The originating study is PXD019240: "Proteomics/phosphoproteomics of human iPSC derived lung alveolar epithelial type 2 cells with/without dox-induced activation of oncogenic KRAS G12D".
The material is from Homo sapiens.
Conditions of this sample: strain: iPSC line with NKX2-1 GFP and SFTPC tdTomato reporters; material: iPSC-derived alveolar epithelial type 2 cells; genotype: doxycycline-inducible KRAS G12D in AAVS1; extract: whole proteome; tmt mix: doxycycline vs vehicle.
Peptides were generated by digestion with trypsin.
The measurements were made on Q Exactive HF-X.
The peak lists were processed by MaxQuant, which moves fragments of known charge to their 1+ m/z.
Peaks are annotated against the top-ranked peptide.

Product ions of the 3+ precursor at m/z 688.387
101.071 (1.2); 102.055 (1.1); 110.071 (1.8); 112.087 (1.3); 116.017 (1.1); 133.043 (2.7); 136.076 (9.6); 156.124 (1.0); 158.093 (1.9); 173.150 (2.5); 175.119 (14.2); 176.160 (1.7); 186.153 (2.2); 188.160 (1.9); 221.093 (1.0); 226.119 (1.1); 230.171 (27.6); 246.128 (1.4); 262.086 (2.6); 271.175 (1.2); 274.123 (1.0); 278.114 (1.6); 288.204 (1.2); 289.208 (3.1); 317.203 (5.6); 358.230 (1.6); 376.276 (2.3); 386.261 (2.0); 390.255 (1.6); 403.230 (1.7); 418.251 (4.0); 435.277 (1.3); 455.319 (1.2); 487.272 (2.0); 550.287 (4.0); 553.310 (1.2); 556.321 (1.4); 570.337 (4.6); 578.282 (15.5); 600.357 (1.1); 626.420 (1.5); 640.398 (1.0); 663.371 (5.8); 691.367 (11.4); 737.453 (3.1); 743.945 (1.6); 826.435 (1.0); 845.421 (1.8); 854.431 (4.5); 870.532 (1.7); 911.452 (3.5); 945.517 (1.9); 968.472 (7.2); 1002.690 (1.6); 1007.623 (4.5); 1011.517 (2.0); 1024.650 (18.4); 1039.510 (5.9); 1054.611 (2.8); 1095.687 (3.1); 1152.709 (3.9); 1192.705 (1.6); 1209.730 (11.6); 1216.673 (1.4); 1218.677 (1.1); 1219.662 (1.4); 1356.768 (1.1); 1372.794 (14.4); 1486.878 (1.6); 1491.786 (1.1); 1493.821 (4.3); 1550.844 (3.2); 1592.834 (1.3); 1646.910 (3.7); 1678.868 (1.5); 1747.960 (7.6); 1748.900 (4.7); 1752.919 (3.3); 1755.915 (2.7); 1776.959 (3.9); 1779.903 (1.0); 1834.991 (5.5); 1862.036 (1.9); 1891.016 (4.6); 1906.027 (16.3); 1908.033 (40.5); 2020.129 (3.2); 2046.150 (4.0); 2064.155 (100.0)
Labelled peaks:
230.171 intact tag
1024.650 y7+
578.282 b3+
1372.794 y11+
175.119 y1+
1209.730 y10+
691.367 b4+
136.076 imm Y
968.472 b7+
1039.510 b8+
663.371 a4+
317.203 b1+
570.337 y5+
854.431 b5+
1007.623 y7-NH3+
1493.821 b10+
550.287 a3+
418.251 b2+
1152.709 y9+
911.452 b6+
1550.844 b11+
289.208 a1+
737.453 internal-PK[+229.1629]GPQ
1095.687 y8+
133.043 imm C(cam)
1011.517 a8+
158.093 y1-NH3+
390.255 a2+
278.114 internal-YGG
1192.705 y10-NH3+
112.087 imm R-NH3
271.175 y2-NH3+
288.204 y2+
553.310 y5-NH3+
101.071 imm Q
226.119 internal-GAP
640.398 internal-K[+229.1629]GPQ
826.435 a5+
Best match: [+229.1629]-STC[+57.0215]IYGGAPK[+229.1629]GPQIR
Conf.: 0.99
Modifications: a TMT 6/10/11-plex tag on the N-terminus, carbamidomethylation on C3 and a TMT 6/10/11-plex tag on K10
Chemical formula: C85[13C]8H153N23[15N]2O25S
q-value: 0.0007
Residues the ladder does not order: P9-K10, P12-Q13